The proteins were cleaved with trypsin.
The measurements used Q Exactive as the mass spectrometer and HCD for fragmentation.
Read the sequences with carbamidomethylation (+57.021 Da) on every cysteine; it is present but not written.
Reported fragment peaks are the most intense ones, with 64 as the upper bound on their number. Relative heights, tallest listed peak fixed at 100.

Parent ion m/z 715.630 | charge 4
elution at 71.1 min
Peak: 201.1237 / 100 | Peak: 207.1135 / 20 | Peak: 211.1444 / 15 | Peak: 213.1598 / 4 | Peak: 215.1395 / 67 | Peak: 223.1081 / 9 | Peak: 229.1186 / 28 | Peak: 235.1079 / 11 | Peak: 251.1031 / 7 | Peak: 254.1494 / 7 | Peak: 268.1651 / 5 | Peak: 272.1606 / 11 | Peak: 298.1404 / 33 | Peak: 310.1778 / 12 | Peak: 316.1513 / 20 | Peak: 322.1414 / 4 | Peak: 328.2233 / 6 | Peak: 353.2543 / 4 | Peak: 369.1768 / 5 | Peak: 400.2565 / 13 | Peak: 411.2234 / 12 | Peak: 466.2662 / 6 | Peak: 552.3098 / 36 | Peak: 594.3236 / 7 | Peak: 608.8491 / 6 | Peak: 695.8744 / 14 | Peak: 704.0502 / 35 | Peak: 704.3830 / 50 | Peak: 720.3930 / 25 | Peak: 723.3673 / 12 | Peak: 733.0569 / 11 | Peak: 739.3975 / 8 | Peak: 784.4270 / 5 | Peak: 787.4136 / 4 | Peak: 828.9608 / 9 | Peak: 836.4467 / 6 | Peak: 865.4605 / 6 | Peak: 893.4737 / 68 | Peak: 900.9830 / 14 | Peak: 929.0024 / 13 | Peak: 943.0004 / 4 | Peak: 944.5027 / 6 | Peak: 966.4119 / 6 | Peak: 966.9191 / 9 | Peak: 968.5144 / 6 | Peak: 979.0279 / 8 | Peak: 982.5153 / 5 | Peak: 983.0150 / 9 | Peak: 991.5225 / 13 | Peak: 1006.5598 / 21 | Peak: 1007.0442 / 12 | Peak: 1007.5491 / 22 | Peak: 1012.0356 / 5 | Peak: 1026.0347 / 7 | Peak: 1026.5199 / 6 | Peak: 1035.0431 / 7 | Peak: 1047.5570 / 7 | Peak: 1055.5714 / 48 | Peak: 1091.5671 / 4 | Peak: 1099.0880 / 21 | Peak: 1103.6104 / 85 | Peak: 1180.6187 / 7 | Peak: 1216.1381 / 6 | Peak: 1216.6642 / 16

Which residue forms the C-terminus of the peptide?
K, that is, lysine.

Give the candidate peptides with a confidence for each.
DLSLAYSPGVAEPVREIARDPELAYK - 0.99

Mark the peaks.
y(2) at 310.1778, y(6) at 720.3930, y(8) at 991.5225, y(14)²⁺ at 828.9608, y(15)²⁺ at 893.4737, y(16)²⁺ at 929.0024, y(18)²⁺ at 1007.0442, y(19)²⁺ at 1055.5714, y(19)³⁺ at 704.0502, y(20)²⁺ at 1099.0880, y(20)³⁺ at 733.0569, y(21)²⁺ at 1180.6187, y(21)³⁺ at 787.4136, y(22)²⁺ at 1216.1381, b(2) at 229.1186, b(3) at 316.1513, b(3)-H2O at 298.1404, b(4)-H2O at 411.2234, a(2) at 201.1237, internal-AY-CO at 207.1135, internal-YS-CO at 223.1081, internal-AY at 235.1079, internal-YS at 251.1031, internal-PGV at 254.1494, internal-SLA at 272.1606, internal-AYS at 322.1414, y(19)³⁺+i at 704.3830, y(18)²⁺+i at 1007.5491

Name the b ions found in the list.
b2 and b3.